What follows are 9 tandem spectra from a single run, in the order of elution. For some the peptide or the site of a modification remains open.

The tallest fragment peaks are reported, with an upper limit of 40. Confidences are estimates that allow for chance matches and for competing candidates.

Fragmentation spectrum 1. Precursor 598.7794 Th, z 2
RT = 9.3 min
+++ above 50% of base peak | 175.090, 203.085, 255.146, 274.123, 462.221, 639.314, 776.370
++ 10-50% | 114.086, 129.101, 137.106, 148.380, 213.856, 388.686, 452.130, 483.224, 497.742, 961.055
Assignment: MAAFHNGTGYK (0.90)
What each peak is:
776.370: y7+
203.085: b2+
175.090: a2+
639.314: y6+
462.221: y8++
274.123: b3+
129.101: y1-H2O+
388.686: y7++
497.742: y9++

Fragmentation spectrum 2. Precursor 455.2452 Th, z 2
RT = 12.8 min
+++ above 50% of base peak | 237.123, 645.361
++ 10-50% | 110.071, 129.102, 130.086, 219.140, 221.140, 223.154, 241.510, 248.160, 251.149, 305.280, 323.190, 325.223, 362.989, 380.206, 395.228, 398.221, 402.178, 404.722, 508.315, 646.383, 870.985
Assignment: TYHIFTK (0.99)
What each peak is:
237.123: a2+
395.228: y3+
323.190: y5++
402.178: b3+
508.315: y4+
404.722: y6++
251.149: int(HI)
129.102: y1-H2O+
110.071: H immonium
248.160: y2+
130.086: y1-NH3+
398.221: int(HIF)
223.154: int(HI-CO)

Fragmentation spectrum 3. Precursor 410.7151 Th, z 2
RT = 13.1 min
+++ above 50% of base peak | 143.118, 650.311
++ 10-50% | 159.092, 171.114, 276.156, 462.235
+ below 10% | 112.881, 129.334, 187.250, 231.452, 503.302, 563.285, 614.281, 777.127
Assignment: GLSTWEK (0.99)
What each peak is:
143.118: a2+
650.311: y5+
462.235: y3+
276.156: y2+
171.114: b2+
159.092: W immonium
563.285: y4+

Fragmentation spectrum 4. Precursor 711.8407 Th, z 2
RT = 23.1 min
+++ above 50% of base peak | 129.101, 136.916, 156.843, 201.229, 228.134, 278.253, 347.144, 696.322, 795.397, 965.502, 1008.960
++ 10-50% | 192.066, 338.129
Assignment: INDDGIVEDASFK (0.90)
What each peak is:
795.397: y7+
129.101: y1-H2O+
696.322: y6+
965.502: y9+
228.134: b2+

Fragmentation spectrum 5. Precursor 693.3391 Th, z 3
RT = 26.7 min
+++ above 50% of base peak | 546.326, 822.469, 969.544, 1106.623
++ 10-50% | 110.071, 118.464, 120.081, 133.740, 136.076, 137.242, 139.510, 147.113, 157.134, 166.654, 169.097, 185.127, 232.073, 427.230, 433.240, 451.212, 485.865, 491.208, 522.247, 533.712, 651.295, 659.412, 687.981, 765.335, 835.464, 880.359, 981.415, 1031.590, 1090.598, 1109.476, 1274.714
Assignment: RYMAENDTQFYIINATK (0.99)
What each peak is:
822.469: y7+
969.544: y8+
546.326: y5+
120.081: F immonium
659.412: y6+
651.295: b5+
1109.476: b9+
136.076: Y immonium
433.240: y4+
981.415: b8+
880.359: b7+
451.212: b3+
765.335: b6+
522.247: b4+
491.208: b8++
147.113: y1+

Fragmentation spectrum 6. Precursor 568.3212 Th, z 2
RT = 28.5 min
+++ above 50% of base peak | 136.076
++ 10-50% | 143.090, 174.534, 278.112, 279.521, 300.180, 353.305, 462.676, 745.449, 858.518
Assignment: YNLSDGILLK (0.60); alternatively other (0.40)
What each peak is:
136.076: Y immonium
858.518: y8+
278.112: b2+
745.449: y7+

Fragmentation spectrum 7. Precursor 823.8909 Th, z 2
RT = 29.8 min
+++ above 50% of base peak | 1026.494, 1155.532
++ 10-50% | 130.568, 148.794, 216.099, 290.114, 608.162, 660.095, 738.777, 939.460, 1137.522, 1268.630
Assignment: YSGALESADNIMTFK (0.90)
What each peak is:
1026.494: y9+
1155.532: y10+
290.114: b3-H2O+
216.099: int(SGA)
1268.630: y11+
1137.522: y10-H2O+
939.460: y8+

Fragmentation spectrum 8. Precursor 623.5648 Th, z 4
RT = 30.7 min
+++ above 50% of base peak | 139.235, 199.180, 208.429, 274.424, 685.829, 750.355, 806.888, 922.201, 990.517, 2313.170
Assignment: NSIVHTGAVIEDGAHLENCIVGSR (0.60); alternatively other (0.40)
What each peak is:
806.888: y15++
750.355: y14++
990.517: y9+
685.829: y13++

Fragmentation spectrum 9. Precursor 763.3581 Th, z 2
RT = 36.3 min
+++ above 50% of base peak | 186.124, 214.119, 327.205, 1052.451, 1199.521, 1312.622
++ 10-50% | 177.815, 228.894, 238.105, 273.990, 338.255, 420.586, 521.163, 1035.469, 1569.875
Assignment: NVLFDTVDWSACR (0.90)
What each peak is:
1199.521: y10+
186.124: a2+
214.119: b2+
1052.451: y9+
1312.622: y11+
327.205: b3+

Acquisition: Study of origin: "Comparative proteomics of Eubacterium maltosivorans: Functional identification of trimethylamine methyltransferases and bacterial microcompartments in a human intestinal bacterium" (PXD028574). Sample species: Eubacterium maltosivorans. Eubacterium maltosivorans, a human gut bacterium, was grown on different quaternary amines (carnitine, choline, betaine) and a further condition to identify proteins such as trimethylamine methyltransferases and bacterial microcompartment proteins involved in their degradation. Each condition was done in two biological replicates and analysed by shotgun proteomics. Proteolytic enzyme: trypsin. Instrument = Orbitrap Exploris 480; fragmentation = HCD.